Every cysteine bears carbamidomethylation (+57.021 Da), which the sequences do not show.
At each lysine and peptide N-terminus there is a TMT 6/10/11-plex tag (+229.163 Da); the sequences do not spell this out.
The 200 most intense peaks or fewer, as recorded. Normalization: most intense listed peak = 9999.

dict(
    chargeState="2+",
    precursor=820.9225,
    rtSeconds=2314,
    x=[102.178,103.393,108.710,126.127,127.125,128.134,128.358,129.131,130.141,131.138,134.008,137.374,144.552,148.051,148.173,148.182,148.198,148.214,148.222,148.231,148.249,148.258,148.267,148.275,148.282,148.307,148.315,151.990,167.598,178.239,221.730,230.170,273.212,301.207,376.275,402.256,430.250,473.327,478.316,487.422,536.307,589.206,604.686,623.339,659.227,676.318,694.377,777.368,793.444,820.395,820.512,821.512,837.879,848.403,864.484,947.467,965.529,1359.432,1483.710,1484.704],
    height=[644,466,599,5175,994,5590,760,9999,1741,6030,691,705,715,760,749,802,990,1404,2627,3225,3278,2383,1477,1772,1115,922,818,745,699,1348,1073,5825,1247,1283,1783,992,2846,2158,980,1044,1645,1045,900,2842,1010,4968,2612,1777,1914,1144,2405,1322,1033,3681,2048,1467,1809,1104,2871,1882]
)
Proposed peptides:
- AEMDTAVASCK	99%
Chemical formula: C62[13C]8H119N15[15N]2O23S2 | Theoretical neutral mass: 1639.8315 Da | Mass error: -0.7 ppm | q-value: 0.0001 | From protein: methylmalonate-semialdehyde dehydrogenase (CoA acylating) (ALDH6A1, A0ABI8AAA9) | Species: Felis catus | Residues whose order the peaks leave open: M3-D4
Annotation:
  126.127 reporter ion
  127.125 reporter ion
  128.134 reporter ion
  129.131 reporter ion
  130.141 reporter ion
  131.138 reporter ion
  230.170 intact tag
  273.212 a1
  301.207 b1
  376.275 y1
  402.256 a2
  430.250 b2
  536.307 y2
  623.339 y3
  676.318 b4
  694.377 y4
  777.368 b5
  793.444 y5
  848.403 b6
  864.484 y6
  947.467 b7
  965.529 y7

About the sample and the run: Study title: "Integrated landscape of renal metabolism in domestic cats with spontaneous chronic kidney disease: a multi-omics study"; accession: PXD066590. Species of origin: Felis catus. Recorded for this sample: material: kidney medulla. Proteins were subjected to digestion with trypsin. Instrument: Orbitrap Fusion Lumos.